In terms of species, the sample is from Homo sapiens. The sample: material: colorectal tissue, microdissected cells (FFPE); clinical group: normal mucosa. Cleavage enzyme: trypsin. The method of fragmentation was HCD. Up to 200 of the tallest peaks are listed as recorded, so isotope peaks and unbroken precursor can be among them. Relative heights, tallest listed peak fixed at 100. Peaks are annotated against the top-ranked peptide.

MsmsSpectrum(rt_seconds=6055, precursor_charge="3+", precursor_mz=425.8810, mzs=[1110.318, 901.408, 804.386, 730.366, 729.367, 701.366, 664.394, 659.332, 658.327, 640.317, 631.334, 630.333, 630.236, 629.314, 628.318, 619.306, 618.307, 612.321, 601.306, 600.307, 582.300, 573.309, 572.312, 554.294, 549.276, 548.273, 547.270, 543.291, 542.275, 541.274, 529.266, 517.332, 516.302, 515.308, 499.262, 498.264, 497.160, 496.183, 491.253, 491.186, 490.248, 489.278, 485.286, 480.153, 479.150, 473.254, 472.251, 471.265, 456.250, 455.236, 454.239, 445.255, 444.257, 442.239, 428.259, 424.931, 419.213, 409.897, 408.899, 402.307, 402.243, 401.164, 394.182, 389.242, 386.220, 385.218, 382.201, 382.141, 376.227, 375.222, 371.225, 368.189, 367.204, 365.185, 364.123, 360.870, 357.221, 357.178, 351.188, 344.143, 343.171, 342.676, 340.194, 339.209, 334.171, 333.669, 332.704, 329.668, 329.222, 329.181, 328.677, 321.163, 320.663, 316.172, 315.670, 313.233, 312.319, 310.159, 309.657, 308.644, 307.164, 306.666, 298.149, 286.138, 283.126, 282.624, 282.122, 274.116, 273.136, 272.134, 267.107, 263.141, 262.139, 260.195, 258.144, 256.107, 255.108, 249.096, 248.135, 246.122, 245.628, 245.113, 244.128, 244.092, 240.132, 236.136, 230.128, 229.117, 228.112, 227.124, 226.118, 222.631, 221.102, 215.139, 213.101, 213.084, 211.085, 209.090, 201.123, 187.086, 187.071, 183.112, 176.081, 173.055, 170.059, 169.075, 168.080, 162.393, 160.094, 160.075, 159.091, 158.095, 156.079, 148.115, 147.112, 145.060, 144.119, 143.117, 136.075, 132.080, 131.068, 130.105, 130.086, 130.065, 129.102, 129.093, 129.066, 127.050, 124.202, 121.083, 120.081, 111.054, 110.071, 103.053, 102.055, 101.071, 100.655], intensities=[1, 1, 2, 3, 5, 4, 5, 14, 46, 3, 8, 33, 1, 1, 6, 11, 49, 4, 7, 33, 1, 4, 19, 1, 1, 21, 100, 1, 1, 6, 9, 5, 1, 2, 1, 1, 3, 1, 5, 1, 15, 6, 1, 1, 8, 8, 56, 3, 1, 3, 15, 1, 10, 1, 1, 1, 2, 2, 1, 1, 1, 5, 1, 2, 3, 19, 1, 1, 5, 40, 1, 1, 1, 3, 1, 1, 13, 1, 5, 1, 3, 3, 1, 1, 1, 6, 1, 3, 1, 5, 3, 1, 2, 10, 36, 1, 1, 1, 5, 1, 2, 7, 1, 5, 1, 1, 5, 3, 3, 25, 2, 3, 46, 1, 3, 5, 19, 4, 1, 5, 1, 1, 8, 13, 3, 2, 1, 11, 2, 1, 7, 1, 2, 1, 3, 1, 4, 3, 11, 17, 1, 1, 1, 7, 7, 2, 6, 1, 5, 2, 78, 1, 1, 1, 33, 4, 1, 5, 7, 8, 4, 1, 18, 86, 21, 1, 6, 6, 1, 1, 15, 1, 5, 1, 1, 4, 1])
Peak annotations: [(147.112, "y1"), (262.139, "y2"), (375.222, "y3"), (490.248, "y4"), (245.628, "y4++"), (547.270, "y5"), (618.307, "y6"), (309.657, "y6++"), (804.386, "y7"), (272.134, "b2"), (385.218, "b3"), (472.251, "b4"), (658.327, "b5"), (329.668, "b5++"), (729.367, "b6"), (365.185, "b6++"), (901.408, "b8"), (129.102, "y1-H2O"), (130.086, "y1-NH3"), (244.128, "y2-H2O"), (245.113, "y2-NH3"), (394.182, "y7-NH3++"), (255.108, "b2-NH3"), (367.204, "b3-H2O"), (368.189, "b3-NH3"), (454.239, "b4-H2O"), (228.112, "b4-NH3++"), (640.317, "b5-H2O"), (320.663, "b5-H2O++"), (357.221, "a3"), (444.257, "a4"), (630.333, "a5"), (701.366, "a6"), (101.071, "AG-CO internal"), (129.066, "AG internal"), (145.060, "GD-CO internal"), (173.055, "GD internal"), (183.112, "IS-H2O internal"), (201.123, "IS internal"), (229.117, "DL internal"), (244.092, "AGD internal"), (246.122, "SW-CO internal"), (256.107, "SW-H2O internal"), (274.116, "SW internal"), (286.138, "GDL internal"), (344.143, "DLD internal"), (357.178, "AGDL internal"), (401.164, "GDLD internal"), (159.091, "Imm-W"), (130.105, "y1-H2O isotope"), (148.115, "y1 isotope"), (160.094, "Imm-W isotope"), (263.141, "y2 isotope"), (273.136, "b2 isotope"), (310.159, "y6++ isotope"), (321.163, "b5-H2O++ isotope"), (376.227, "y3 isotope"), (386.220, "b3 isotope"), (473.254, "b4 isotope"), (491.253, "y4 isotope"), (548.273, "y5 isotope"), (549.276, "y5 2nd isotope"), (619.306, "y6 isotope"), (631.334, "a5 isotope"), (659.332, "b5 isotope"), (730.366, "b6 isotope")]
Ranking:
- DRISWAGDLDK - 0.99
Modified residues: none | Mass error: -3.4 ppm | Taxon: Homo sapiens | Observed mass: 1274.621 Da | Order not shown by the fragments: D1-R2